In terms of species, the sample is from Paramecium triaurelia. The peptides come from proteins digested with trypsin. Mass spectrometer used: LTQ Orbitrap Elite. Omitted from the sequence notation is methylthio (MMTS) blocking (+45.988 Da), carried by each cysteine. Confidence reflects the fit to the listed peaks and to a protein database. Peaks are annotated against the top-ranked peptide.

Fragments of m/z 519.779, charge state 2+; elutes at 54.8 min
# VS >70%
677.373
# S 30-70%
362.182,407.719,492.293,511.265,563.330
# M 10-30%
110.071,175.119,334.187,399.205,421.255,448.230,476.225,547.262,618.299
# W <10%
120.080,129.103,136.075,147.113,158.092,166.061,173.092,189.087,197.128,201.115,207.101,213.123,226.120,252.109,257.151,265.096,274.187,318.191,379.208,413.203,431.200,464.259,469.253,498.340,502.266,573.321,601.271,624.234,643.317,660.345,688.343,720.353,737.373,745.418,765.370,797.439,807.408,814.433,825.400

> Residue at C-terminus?
R = arginine.

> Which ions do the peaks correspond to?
[(175.119, "y1 +R"), (274.187, "y2 +V"), (421.255, "y3 +F"), (492.293, "y4 +A"), (563.330, "y5 +A"), (677.373, "y6 +N"), (814.433, "y7 +H"), (407.719, "y7²⁺"), (464.259, "y8²⁺ +L"), (362.182, "b3 +(pyro)-QLH"), (476.225, "b4 +N"), (547.262, "b5 +A"), (618.299, "b6 +A"), (765.370, "b7 +F"), (158.092, "y1-NH3"), (660.345, "y6-NH3"), (399.205, "y7-NH3²⁺"), (601.271, "b6-NH3"), (197.128, "a2"), (334.187, "a3"), (448.230, "a4"), (737.373, "a7"), (511.265, "prec-NH3²⁺"), (252.109, "int. HN"), (110.071, "Imm-H"), (120.080, "Imm-F")]

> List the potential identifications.
(pyro)-QLHNAAFVR (99%)

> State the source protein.
60S ribosomal protein L7 (POCTA_138.1.T0030037, A0A8S1RWA4, Paramecium octaurelia), residues 116 to 124; the same sequence is also encoded elsewhere (other genes: 10).

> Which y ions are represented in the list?
y1, y2, y3, y4, y5, y6, y7 and y8.

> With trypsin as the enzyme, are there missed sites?
Missed sites: 0.